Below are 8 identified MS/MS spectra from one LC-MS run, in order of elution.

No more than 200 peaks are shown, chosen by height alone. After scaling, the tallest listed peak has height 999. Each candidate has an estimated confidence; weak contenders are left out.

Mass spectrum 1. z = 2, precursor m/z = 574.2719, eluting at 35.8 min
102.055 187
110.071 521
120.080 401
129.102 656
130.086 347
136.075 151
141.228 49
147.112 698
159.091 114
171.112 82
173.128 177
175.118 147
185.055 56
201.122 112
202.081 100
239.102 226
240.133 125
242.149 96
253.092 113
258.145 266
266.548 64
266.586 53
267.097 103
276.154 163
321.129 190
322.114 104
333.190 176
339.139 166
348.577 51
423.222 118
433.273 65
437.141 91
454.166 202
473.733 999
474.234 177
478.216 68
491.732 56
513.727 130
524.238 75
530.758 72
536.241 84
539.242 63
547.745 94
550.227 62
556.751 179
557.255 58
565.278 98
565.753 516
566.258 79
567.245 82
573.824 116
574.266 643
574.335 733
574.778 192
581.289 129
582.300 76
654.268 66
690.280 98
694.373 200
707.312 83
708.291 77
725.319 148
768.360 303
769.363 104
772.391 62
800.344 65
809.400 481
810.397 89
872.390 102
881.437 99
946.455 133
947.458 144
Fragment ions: y1 = 147.11, y2 = 276.15, y3 = 423.22, y5 = 581.29, y6 = 694.37, y7 = 809.40, y8 = 946.46, y8++ = 473.73, y9++ = 530.76, b2 = 202.08, b3 = 339.14, b4 = 454.17, b5 = 567.25, b7 = 725.32, b8 = 872.39, y1-H2O = 129.10, y1-NH3 = 130.09, y2-H2O = 258.15, b2-NH3 = 185.06, b3-H2O = 321.13, b3-NH3 = 322.11, b4-NH3 = 437.14, b5-NH3 = 550.23, b7-H2O = 707.31, b7-NH3 = 708.29, prec-NH3++ = 565.75, prec++ = 574.27, int(LS-CO) = 173.13, int(LS) = 201.12, int(HD) = 253.09, imm E = 102.06, imm H = 110.07, imm F = 120.08, y8++ isotope = 474.23, prec-NH3++ isotope = 566.26, y7 isotope = 810.40, y8 isotope = 947.46
ID: SNHDLSAFEK
Match probability: 99%
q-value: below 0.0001 | Protein: glycine--tRNA ligase (AXG93_2852s1130, A0A176WKK4)

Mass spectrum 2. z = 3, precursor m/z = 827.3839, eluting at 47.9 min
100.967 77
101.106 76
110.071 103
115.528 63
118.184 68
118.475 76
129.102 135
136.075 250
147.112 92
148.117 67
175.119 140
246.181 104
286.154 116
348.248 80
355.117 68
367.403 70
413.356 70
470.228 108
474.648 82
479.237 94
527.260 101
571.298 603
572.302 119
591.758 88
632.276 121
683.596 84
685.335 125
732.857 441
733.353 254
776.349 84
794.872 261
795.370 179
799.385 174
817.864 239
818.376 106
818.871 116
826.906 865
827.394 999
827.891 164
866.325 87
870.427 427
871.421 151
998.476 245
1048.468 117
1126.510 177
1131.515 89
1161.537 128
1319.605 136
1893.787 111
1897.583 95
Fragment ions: y1 = 175.12, y5 = 571.30, y5++ = 286.15, y6 = 685.34, y7 = 799.39, y9 = 998.48, y10 = 1161.54, b8 = 870.43, b9++ = 479.24, b11 = 1131.52, b13 = 1319.61, b9-H2O++ = 470.23, imm Y = 136.08, y5 isotope = 572.30
ID: RPSTGEIESSSSTYQANNPPMAR
Match probability: 90%
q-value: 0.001

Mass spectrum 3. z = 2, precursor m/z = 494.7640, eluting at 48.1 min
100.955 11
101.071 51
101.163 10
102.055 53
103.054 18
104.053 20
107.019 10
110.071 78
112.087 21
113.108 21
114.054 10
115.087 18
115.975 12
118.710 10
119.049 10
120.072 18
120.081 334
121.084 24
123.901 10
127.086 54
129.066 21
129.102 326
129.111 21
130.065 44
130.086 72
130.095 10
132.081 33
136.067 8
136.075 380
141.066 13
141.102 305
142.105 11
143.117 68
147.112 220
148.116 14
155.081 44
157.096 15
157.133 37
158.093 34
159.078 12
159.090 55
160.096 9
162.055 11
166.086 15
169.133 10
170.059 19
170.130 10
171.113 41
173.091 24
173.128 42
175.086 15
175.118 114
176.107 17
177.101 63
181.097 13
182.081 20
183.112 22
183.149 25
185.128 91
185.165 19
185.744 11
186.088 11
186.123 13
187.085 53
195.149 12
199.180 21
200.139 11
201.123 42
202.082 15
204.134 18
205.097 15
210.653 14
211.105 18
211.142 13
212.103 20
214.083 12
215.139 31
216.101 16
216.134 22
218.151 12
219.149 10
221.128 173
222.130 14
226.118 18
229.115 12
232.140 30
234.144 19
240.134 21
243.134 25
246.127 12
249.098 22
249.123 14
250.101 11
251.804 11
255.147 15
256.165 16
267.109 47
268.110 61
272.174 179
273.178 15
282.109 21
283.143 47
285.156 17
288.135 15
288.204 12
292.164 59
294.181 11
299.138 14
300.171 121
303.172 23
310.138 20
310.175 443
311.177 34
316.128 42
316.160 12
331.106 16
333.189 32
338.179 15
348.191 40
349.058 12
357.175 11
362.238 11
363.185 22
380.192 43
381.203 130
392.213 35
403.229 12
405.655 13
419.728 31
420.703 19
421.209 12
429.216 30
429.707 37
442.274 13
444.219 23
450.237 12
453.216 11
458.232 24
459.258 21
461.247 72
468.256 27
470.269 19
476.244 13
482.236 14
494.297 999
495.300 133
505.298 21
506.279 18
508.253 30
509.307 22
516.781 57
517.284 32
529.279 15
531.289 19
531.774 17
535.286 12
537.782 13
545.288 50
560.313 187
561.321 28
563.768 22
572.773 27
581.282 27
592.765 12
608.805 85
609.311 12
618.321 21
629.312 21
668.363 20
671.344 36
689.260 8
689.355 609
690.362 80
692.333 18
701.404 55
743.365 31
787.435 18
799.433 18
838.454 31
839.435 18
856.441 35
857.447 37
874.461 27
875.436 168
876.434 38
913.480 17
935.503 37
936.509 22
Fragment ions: y1 = 175.12, y2 = 232.14, y3 = 333.19, y4 = 461.25, y5 = 560.31, y6 = 689.36, y7 = 875.44, b2 = 300.17, b3 = 429.22, y1-NH3 = 158.09, y3-NH3 = 316.16, y4-NH3 = 444.22, y6-H2O = 671.34, y7-NH3++ = 429.71, a2 = 272.17, int(EVQ) = 357.18, imm Q = 101.07, imm E = 102.06, imm R-NH3 = 112.09, imm W = 159.09, imm W isotope = 160.10, a2 isotope = 273.18, y5 isotope = 561.32, y6 isotope = 690.36, y7 isotope = 876.43
ID: IWEVQTGR
Match probability: 99%
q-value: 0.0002 | Protein: Ribosome biogenesis protein BOP1 homolog (AXG93_1658s1000, A0A176WMT8)

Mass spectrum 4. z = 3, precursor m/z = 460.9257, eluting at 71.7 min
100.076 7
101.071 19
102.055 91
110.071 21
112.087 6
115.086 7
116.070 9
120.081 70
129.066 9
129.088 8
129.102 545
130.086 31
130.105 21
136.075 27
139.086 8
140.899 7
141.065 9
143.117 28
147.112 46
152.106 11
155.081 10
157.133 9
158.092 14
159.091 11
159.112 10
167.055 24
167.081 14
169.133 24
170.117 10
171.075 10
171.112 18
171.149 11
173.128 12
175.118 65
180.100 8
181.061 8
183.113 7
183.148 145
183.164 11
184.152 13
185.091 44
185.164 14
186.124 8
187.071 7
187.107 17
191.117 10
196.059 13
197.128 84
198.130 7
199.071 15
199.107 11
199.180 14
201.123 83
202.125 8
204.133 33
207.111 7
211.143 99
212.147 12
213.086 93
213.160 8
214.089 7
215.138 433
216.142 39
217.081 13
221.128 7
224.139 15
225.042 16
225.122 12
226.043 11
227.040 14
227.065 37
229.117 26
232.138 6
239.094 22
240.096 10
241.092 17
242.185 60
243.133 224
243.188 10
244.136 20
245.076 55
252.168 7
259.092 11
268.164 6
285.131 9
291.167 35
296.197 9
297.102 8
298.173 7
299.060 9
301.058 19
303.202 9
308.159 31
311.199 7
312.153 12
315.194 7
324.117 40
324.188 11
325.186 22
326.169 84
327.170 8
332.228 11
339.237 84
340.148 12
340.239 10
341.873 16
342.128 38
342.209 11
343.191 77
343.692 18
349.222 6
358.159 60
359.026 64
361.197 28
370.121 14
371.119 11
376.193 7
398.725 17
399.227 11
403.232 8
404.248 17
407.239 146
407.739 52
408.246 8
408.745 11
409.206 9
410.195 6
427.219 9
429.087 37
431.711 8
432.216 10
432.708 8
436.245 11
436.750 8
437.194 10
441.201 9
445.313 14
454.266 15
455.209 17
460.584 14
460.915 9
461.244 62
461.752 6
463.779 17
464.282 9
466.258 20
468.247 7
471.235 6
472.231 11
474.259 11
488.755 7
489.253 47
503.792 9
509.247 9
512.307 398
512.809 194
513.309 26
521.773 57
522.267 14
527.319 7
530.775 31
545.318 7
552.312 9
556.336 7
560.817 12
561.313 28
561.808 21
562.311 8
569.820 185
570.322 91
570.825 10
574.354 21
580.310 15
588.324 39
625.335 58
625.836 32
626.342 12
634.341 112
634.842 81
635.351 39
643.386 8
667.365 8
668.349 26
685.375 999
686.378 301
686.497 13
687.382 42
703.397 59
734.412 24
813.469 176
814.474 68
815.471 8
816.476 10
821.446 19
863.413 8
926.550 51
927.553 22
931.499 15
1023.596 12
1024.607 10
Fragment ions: y1 = 175.12, y2 = 361.20, y3 = 489.25, y4 = 588.32, y5 = 685.38, y5++ = 343.19, y6 = 813.47, y6++ = 407.24, y7 = 926.55, y7++ = 463.78, y8++ = 512.31, y8+++ = 341.87, y9++ = 569.82, y10++ = 634.34, b2 = 243.13, b3 = 358.16, b4 = 455.21, y1-NH3 = 158.09, y3-NH3 = 472.23, y5-NH3 = 668.35, y6-NH3++ = 398.73, y8-NH3++ = 503.79, y9-H2O++ = 560.82, y10-H2O++ = 625.34, b2-H2O = 225.12, b3-H2O = 340.15, a2 = 215.14, a4 = 427.22, int(PV-CO) = 169.13, int(PL-CO) = 183.15, int(DP-CO) = 185.09, int(PV) = 197.13, int(PL) = 211.14, int(DP) = 213.09, int(ED-CO) = 217.08, int(ED-H2O) = 227.07, int(LK) = 242.19, int(ED) = 245.08, int(EDP-H2O) = 324.12, int(PVQ) = 325.19, int(DPL) = 326.17, int(PLK) = 339.24, int(EDP) = 342.13, int(DPLK) = 454.27, imm Q = 101.07, imm E = 102.06, imm R-NH3 = 112.09, imm W = 159.09, int(PL-CO) isotope = 184.15, int(PV) isotope = 198.13, int(PL) isotope = 212.15, int(DP) isotope = 214.09, a2 isotope = 216.14, int(LK) isotope = 243.19, b2 isotope = 244.14, int(DPL) isotope = 327.17, int(PLK) isotope = 340.24, y8+++ isotope = 342.21, y5++ isotope = 343.69, y6-NH3++ isotope = 399.23, y6++ isotope = 407.74, y7++ isotope = 464.28, y8++ isotope = 512.81, y8++ 2nd isotope = 513.31, y9++ isotope = 570.32, y9++ 2nd isotope = 570.83, y10-H2O++ isotope = 625.84, y10-H2O++ 2nd isotope = 626.34, y10++ isotope = 634.84, y5 isotope = 686.38, y5 2nd isotope = 687.38, y6 isotope = 814.47, y6 2nd isotope = 815.47, y7 isotope = 927.55
ID: LEDPLKPVQWR
Match probability: 99%
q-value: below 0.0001 | Protein: 1,4-dihydroxy-2-naphthoyl-CoA synthase (AXG93_4877s1190, A0A176WE74)

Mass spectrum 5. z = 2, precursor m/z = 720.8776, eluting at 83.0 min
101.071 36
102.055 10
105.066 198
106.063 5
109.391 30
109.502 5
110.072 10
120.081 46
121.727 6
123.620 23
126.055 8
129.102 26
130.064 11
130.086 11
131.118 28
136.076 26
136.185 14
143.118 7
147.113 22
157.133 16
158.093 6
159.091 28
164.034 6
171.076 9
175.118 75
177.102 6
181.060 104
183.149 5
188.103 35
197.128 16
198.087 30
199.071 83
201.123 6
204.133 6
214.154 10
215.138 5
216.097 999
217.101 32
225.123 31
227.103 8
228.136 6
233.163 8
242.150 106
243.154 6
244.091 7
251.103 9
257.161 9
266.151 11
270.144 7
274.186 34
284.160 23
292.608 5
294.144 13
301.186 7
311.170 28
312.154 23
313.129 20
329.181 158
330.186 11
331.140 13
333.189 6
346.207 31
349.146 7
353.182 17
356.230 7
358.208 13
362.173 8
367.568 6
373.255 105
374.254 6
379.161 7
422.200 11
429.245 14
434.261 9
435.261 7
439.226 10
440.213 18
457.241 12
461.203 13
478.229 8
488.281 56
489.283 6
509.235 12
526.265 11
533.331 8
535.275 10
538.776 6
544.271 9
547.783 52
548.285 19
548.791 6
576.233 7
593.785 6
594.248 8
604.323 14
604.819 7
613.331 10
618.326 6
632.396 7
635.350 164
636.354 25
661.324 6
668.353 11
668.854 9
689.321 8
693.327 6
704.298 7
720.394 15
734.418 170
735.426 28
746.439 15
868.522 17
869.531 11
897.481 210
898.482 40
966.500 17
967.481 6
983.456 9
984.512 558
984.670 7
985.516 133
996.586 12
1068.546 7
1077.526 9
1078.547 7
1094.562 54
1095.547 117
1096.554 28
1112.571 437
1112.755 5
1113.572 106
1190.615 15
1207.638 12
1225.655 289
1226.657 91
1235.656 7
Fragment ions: y1 = 175.12, y2 = 274.19, y3 = 373.26, y4 = 488.28, y5 = 635.35, y6 = 734.42, y7 = 897.48, y8 = 984.51, y9 = 1112.57, y10 = 1225.66, y10++ = 613.33, b2 = 216.10, b3 = 329.18, b4 = 457.24, b5 = 544.27, y1-NH3 = 158.09, y2-NH3 = 257.16, y3-NH3 = 356.23, y5-NH3 = 618.33, y8-H2O = 966.50, y8-NH3 = 967.48, y9-H2O = 1094.56, y9-NH3 = 1095.55, y9-H2O++ = 547.78, y10-H2O = 1207.64, y10-H2O++ = 604.32, y11-H2O++ = 668.35, b2-H2O = 198.09, b2-NH3 = 199.07, b3-H2O = 311.17, b3-NH3 = 312.15, b4-H2O = 439.23, b4-NH3 = 440.21, b5-H2O = 526.27, b6-H2O = 689.32, a2 = 188.10, a3 = 301.19, a4 = 429.25, int(QI-CO) = 214.15, int(QI) = 242.15, int(SY) = 251.10, int(VFD) = 362.17, int(QSY) = 379.16, int(QSYV) = 478.23, imm Q = 101.07, imm F = 120.08, imm Y = 136.08, b2 isotope = 217.10, int(QI) isotope = 243.15, b3 isotope = 330.19, y4 isotope = 489.28, y9-H2O++ isotope = 548.29, y9-H2O++ 2nd isotope = 548.79, y10-H2O++ isotope = 604.82, y5 isotope = 636.35, y11-H2O++ isotope = 668.85, y6 isotope = 735.43, y7 isotope = 898.48, y8 isotope = 985.52, y9-NH3 isotope = 1096.55, y9 isotope = 1113.57, y10 isotope = 1226.66
ID: SQIQSYVFDVVR
Match probability: 99%
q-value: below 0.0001 | Protein: Band 7 domain-containing protein (AXG93_2931s1000, A0A176VVM3)

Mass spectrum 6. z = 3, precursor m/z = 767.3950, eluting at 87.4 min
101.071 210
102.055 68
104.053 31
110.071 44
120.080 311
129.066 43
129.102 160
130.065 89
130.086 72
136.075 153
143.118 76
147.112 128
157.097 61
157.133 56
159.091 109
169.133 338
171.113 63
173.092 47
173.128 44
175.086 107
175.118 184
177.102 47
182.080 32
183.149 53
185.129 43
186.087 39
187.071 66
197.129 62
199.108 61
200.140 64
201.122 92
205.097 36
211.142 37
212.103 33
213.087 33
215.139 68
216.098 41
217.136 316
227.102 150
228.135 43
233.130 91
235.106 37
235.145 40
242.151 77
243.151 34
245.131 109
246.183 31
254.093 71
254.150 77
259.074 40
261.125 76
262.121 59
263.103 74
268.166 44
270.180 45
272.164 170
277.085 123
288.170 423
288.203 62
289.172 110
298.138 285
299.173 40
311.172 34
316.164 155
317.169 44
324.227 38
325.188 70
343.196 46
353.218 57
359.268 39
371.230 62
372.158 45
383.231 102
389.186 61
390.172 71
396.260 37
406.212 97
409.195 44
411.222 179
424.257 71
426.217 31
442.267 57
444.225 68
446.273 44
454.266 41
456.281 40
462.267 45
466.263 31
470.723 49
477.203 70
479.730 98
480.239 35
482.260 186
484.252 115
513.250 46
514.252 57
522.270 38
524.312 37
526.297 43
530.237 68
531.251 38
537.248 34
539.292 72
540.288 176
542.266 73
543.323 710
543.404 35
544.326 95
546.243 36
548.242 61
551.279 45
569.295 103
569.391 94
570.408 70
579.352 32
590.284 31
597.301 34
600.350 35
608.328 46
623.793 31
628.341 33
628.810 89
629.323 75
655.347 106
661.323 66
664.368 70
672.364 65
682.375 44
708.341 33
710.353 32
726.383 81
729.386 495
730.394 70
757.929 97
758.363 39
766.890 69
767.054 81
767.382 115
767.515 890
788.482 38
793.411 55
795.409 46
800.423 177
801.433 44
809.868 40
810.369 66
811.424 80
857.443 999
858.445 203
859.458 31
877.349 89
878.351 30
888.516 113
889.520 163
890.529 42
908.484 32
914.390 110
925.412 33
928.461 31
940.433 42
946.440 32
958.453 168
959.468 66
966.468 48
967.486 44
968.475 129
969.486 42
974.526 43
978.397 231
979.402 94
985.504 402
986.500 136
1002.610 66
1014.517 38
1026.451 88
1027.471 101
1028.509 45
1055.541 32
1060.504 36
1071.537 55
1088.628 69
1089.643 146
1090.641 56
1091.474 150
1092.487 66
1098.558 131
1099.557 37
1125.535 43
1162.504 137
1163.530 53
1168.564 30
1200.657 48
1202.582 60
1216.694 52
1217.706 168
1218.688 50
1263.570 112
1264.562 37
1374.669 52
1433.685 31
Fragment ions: y1 = 175.12, y2 = 288.20, y4 = 446.27, y5 = 543.32, y5++ = 272.16, y6 = 672.36, y7 = 729.39, y8 = 800.42, y9 = 857.44, y10 = 985.50, y13 = 1374.67, b2 = 245.13, b5 = 542.27, b6 = 655.35, b7 = 726.38, b10 = 1055.54, b11 = 1202.58, y5-NH3 = 526.30, y10-H2O = 967.49, y10-NH3 = 968.48, y10-H2O++ = 484.25, b8-H2O = 795.41, b9-H2O = 908.48, a2 = 217.14, int(GAG) = 186.09, int(PEA) = 298.14, int(AIAS) = 343.20, int(M[Oxidation]IQ) = 389.19, int(PEAI) = 411.22, int(SIEM[Oxidation]) = 477.20, int(PEAIA) = 482.26, int(PEAIAS) = 569.30, imm Q = 101.07, imm E = 102.06, imm M = 104.05, y5 isotope = 544.33, y7 isotope = 730.39, y8 isotope = 801.43, y9 isotope = 858.45, y10-NH3 isotope = 969.49, y10 isotope = 986.50
ID: LMPEAIASIEM[Oxidation]IQGAGEPGTIR
Match probability: 99%
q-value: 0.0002 | Protein: Bet v I/Major latex protein domain-containing protein (AXG93_4776s1240, A0A176VSE8)

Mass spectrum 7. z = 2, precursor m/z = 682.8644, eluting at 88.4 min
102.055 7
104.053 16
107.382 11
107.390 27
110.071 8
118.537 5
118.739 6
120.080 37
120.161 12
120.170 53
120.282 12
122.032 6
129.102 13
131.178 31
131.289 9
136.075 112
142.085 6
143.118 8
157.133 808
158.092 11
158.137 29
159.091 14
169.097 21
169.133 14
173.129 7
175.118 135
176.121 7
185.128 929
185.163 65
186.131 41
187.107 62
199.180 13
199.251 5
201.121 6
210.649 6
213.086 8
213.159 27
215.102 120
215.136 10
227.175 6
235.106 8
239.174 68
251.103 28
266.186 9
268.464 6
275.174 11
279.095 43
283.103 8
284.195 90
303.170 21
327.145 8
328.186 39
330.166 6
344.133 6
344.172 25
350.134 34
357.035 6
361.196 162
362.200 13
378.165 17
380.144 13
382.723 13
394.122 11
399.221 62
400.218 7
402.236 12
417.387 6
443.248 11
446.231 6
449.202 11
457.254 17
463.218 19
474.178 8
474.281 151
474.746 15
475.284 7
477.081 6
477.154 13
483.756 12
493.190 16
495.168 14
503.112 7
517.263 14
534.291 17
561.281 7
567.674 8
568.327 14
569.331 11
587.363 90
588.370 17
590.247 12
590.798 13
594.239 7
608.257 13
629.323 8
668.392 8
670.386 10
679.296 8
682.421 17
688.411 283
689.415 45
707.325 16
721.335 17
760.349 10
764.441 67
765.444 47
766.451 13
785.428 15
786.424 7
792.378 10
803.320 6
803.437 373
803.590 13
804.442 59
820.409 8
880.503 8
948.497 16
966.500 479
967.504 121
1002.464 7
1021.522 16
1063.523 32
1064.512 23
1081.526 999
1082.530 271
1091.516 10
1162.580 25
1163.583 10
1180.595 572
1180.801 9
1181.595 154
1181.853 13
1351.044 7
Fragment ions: y1 = 175.12, y2 = 361.20, y3 = 474.28, y4 = 587.36, y5 = 688.41, y6 = 803.44, y7 = 966.50, y7++ = 483.76, y8 = 1081.53, y9 = 1180.60, y9++ = 590.80, b2 = 185.13, b3 = 284.20, b4 = 399.22, y1-NH3 = 158.09, y2-NH3 = 344.17, y3-NH3 = 457.25, y6-H2O = 785.43, y7-H2O = 948.50, y7-H2O++ = 474.75, y8-H2O = 1063.52, y9-H2O = 1162.58, b3-H2O = 266.19, b7-H2O = 760.35, a2 = 157.13, int(LV-CO) = 185.16, int(VD-CO) = 187.11, int(LL-CO) = 199.18, int(LV) = 213.16, int(VD) = 215.10, int(TL) = 215.14, int(LL) = 227.18, int(DY-CO) = 251.10, int(DY) = 279.10, int(LVD) = 328.19, int(DTL) = 330.17, int(VDY) = 378.17, int(YDT) = 380.14, int(DYD) = 394.12, int(DTLL) = 443.25, int(VDYD) = 493.19, int(DYDT) = 495.17, imm Y = 136.08, imm W = 159.09, a2 isotope = 158.14, y1 isotope = 176.12, b2 isotope = 186.13, y2 isotope = 362.20, y3 isotope = 475.28, y4 isotope = 588.37, y5 isotope = 689.42, y6 isotope = 804.44, y7 isotope = 967.50, y8 isotope = 1082.53, y9-H2O isotope = 1163.58, y9 isotope = 1181.60
ID: ALVDYDTLLWR
Match probability: 99%
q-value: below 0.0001

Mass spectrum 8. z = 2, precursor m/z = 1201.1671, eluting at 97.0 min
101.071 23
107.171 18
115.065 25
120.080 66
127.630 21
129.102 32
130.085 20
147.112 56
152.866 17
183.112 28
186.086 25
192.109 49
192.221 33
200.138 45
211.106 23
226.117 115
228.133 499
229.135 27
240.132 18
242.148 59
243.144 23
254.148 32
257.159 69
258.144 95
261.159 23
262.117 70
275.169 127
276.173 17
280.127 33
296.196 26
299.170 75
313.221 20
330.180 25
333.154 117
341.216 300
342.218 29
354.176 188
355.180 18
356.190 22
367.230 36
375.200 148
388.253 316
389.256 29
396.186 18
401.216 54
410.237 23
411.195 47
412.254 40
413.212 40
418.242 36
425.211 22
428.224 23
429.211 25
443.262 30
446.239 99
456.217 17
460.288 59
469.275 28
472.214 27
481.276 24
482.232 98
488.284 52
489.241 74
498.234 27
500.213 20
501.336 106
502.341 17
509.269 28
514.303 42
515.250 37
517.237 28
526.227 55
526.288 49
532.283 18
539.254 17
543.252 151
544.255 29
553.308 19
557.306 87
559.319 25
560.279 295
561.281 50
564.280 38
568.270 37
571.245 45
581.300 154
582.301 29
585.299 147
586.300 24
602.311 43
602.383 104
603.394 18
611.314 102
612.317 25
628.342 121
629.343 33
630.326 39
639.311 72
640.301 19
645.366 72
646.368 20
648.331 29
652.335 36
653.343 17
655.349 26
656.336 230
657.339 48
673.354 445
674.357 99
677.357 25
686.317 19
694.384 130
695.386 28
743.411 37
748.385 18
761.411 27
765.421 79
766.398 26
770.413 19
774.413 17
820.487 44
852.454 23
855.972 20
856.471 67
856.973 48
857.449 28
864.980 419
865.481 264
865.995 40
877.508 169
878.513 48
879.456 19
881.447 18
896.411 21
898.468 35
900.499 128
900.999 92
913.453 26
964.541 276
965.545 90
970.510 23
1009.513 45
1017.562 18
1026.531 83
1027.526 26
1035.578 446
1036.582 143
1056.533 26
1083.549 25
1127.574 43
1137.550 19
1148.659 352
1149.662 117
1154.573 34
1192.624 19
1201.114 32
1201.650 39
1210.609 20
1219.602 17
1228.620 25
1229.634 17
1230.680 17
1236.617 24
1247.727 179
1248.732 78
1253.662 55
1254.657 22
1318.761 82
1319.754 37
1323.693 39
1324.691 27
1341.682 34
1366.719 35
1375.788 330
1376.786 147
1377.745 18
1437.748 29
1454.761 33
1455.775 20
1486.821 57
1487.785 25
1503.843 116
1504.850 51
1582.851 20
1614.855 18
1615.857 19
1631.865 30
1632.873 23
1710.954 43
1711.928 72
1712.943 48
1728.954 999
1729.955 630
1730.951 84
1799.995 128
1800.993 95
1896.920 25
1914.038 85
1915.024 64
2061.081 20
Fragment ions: y1 = 147.11, y2 = 275.17, y3 = 388.25, y4 = 501.34, y5 = 602.38, y7 = 820.49, y8 = 877.51, y9 = 964.54, y10 = 1035.58, y11 = 1148.66, y12 = 1247.73, y13 = 1318.76, y14 = 1375.79, y15 = 1503.84, y17 = 1728.95, y17++ = 864.98, y18 = 1800.00, y18++ = 900.50, y19 = 1914.04, b2 = 228.13, b3 = 341.22, b4 = 488.28, b7 = 770.41, b8 = 898.47, b9 = 1026.53, b10 = 1083.55, b12 = 1253.66, y1-H2O = 129.10, y1-NH3 = 130.09, y2-H2O = 257.16, y2-NH3 = 258.14, y10-H2O = 1017.56, y15-NH3 = 1486.82, y17-H2O = 1710.95, y17-NH3 = 1711.93, y17-H2O++ = 855.97, y17-NH3++ = 856.47, b2-NH3 = 211.11, b5-NH3 = 585.30, b6-H2O = 655.35, b6-NH3 = 656.34, b8-NH3 = 881.45, b9-NH3 = 1009.51, a2 = 200.14, a3 = 313.22, a4 = 460.29, int(NA) = 186.09, int(PQ) = 226.12, int(IQ) = 242.15, int(IF) = 261.16, int(FN) = 262.12, int(FNA) = 333.15, int(PQQ) = 354.18, int(QGAV) = 356.19, int(NIF) = 375.20, int(NAPQ) = 411.20, int(APQQ) = 425.21, int(IFNA) = 446.24, int(PQQGA) = 482.23, int(NIFN) = 489.24, int(PQQGAV) = 581.30, imm Q = 101.07, imm F = 120.08, b2 isotope = 229.14, y2 isotope = 276.17, b3 isotope = 342.22, int(PQQ) isotope = 355.18, y3 isotope = 389.26, y4 isotope = 502.34, int(PQQGAV) isotope = 582.30, b5-NH3 isotope = 586.30, b6-NH3 isotope = 657.34, y17-NH3++ isotope = 856.97, y17++ isotope = 865.48, y8 isotope = 878.51, y18++ isotope = 901.00, y9 isotope = 965.55, b9 isotope = 1027.53, y10 isotope = 1036.58, y11 isotope = 1149.66, y12 isotope = 1248.73, b12 isotope = 1254.66, y13 isotope = 1319.75, y14 isotope = 1376.79, y15 isotope = 1504.85, y17-NH3 isotope = 1712.94, y17 isotope = 1729.96, y17 2nd isotope = 1730.95, y18 isotope = 1800.99
ID: INIFNAPQQGAVIASGFATIIQK
Match probability: 99%
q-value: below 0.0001

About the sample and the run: This one is from Marchantia polymorpha. Sample conditions: run type: fraction series; material: thallus with rhizoids; pooled conditions: Tak-1, Tak-2, Mpfer-1, Mpmri-1; extract: strong cation exchange fractionation; fraction: SCX fraction 8. Digestion of the proteins employed trypsin. Fragment spectra were generated by HCD and measured on Q Exactive Plus.